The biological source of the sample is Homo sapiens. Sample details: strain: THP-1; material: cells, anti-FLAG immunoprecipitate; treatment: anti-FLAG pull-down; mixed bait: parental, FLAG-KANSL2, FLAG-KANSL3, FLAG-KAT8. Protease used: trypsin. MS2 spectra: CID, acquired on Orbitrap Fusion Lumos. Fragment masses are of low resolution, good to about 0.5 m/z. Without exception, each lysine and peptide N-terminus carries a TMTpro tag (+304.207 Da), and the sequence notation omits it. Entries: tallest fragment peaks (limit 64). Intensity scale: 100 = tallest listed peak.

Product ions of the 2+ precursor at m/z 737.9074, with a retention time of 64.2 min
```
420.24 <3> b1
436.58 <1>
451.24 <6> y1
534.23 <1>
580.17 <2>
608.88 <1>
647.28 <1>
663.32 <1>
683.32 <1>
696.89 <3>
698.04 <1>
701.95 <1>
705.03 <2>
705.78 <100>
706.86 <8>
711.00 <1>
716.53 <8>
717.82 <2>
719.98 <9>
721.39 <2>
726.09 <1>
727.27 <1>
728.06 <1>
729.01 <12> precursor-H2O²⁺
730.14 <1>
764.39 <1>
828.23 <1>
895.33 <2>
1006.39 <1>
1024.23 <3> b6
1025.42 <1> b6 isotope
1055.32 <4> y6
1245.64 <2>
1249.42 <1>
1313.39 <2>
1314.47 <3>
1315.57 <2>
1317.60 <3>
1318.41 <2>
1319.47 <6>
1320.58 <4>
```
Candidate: DNLTM[Oxidation]EK
Match probability: 0.90
Modifications: oxidation on M5 | Molecular formula: C50[13C]14H109N11[15N]4O21S | Monoisotopic mass: 1473.7994 Da | Share of listed intensity explained: 14% | Cleavages seen: 2 of 6 | From protein: Keratin, type I cytoskeletal 9 (KRT9, P35527) | Observed mass: 1473.800 Da | Specificity: one end was not made by the enzyme | Residues whose order the peaks leave open: N2-E6